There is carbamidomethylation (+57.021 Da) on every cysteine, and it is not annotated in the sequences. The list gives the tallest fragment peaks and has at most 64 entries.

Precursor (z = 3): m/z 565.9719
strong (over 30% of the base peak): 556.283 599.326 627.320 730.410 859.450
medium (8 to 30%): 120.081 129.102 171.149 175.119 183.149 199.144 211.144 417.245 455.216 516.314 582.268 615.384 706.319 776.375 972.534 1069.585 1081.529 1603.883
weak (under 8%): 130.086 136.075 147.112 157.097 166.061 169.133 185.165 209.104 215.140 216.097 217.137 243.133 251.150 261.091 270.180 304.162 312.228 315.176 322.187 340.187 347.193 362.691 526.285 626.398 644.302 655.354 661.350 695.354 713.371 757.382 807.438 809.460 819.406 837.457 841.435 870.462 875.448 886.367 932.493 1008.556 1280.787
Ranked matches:
- RASPSGAPLEDVVIER (99%)
Explained intensity: 71%
Backbone bonds with an ion: 12 of 15
Measured neutral mass: 1694.894 Da
Stretches of unproven order: R1-S3, P4-S5
Ions assigned:
- b7, 627.32
- y11²⁺, 599.33
- y7, 859.45
- b6, 556.28
- y6, 730.41
- y4, 516.31
- PL-CO internal, 183.15
- y5, 615.38
- y8, 972.53
- y1, 175.12
- y9, 1069.59
- VV internal, 199.14
- y3, 417.25
- b11, 1081.53
- VV-CO internal, 171.15
- PLED internal, 455.22
- PL internal, 211.14
- b9, 837.46
- PLE internal, 340.19
- b8²⁺, 362.69
- a9, 809.46
- y7-H2O, 841.44
- LE internal, 243.13
- b3, 315.18
- SGA internal, 216.10
- LE-CO internal, 215.14
- y2, 304.16
- VVI internal, 312.23

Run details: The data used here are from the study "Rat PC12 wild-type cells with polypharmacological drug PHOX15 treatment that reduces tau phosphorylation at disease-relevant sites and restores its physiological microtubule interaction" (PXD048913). Origin (species): Rattus norvegicus. The digest was prepared with trypsin. Acquired on Q Exactive.